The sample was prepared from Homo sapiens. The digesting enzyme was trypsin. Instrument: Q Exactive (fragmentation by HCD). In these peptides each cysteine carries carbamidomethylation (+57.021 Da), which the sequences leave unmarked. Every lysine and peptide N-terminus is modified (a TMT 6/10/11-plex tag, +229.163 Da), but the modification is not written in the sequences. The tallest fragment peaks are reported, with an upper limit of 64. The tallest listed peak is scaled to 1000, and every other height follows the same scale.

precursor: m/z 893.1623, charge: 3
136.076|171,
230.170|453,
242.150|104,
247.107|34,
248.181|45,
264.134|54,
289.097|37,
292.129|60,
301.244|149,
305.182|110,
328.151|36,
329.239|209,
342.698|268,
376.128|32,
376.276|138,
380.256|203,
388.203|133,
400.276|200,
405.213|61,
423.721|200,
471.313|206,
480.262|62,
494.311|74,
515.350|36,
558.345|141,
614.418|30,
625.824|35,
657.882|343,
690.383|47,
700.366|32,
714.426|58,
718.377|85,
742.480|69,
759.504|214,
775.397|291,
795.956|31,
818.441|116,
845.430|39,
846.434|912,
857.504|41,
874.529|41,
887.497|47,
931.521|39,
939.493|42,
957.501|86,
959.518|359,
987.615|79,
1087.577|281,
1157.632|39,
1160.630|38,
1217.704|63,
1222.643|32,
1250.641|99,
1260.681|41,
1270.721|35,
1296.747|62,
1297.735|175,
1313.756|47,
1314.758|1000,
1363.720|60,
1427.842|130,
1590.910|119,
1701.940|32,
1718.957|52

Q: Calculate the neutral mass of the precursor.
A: The m/z less the proton mass (1.00728), all multiplied by 3, is 2676.465 Da.

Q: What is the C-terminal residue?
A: That is lysine (K).

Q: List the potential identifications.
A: VAASCGAIQYIPTELDQVRK
Est. probability: 0.99
Runners-up: -

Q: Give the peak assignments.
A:
y1: 376.276
y4: 759.504
y4++: 380.256
y5: 874.529
y6: 987.615
y6++: 494.311
y8: 1217.704
y9: 1314.758
y9++: 657.882
y10: 1427.842
y10++: 714.426
y11: 1590.910
y11++: 795.956
y12: 1718.957
b1: 329.239
b2: 400.276
b3: 471.313
b4: 558.345
b5: 718.377
b6: 775.397
b7: 846.434
b8: 959.518
b9: 1087.577
b10: 1250.641
b11: 1363.720
y2-NH3: 515.350
y3-NH3: 614.418
y4-NH3: 742.480
y5-NH3: 857.504
y9-H2O: 1296.747
y9-NH3: 1297.735
y12-NH3: 1701.940
b5-H2O: 700.366
a1: 301.244
a5: 690.383
a7: 818.441
a8: 931.521
a10: 1222.643
int(IQ): 242.150
int(QY-CO): 264.134
int(CGA): 289.097
int(QY): 292.129
int(PTE): 328.151
int(ASCG): 376.128
int(IQY): 405.213
imm Y: 136.076
intact tag: 230.170

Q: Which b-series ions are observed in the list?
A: b1, b2, b3, b4, b5, b6, b7, b8, b9, b10 and b11.